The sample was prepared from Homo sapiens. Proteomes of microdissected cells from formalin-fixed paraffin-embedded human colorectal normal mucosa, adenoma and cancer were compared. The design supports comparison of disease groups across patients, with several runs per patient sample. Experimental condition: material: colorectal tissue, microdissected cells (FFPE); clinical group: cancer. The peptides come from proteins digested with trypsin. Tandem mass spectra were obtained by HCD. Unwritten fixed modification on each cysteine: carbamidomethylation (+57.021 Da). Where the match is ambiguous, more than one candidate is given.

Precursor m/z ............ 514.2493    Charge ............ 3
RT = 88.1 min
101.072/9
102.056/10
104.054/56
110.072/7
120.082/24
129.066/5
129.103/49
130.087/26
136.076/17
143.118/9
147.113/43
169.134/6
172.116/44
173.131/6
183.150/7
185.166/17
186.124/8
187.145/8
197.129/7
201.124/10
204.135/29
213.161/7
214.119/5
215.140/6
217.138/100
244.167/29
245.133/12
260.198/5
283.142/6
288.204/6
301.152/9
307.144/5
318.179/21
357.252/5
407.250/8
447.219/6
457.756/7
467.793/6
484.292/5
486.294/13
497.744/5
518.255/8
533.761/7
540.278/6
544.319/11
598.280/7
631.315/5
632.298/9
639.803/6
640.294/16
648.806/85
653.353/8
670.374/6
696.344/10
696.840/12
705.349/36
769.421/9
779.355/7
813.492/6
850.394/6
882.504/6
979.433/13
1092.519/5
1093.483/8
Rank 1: MLTERMFNAENGK
Probability correct: 99%
Formula: C64H105N19O21S2
Precursor mass error: +5.6 ppm
Matched intensity: 64%
Cleavages seen: 10 of 12
Source protein: Transaldolase (TALDO1, P37837)
Organism: Homo sapiens
Order taken from the database: R5-F7
Peak labels: 102.056 (immonium E), 104.054 (immonium M), 120.082 (immonium F), 129.103 (y1-H2O), 130.087 (y1-NH3), 147.113 (y1), 186.124 (y2-H2O), 187.145 (int. LT-CO), 197.129 (int. LT-H2O), 204.135 (y2), 215.140 (int. LT), 217.138 (a2), 245.133 (b2), 301.152 (y3-NH3), 318.179 (y3), 447.219 (y4), 518.255 (y5), 533.761 (y9 2+), 598.280 (y10 2+), 632.298 (y6), 639.803 (y11-H2O 2+), 640.294 (y11-NH3 2+), 648.806 (y11 2+), 696.344 (y12-H2O 2+), 696.840 (y12-NH3 2+), 705.349 (y12 2+)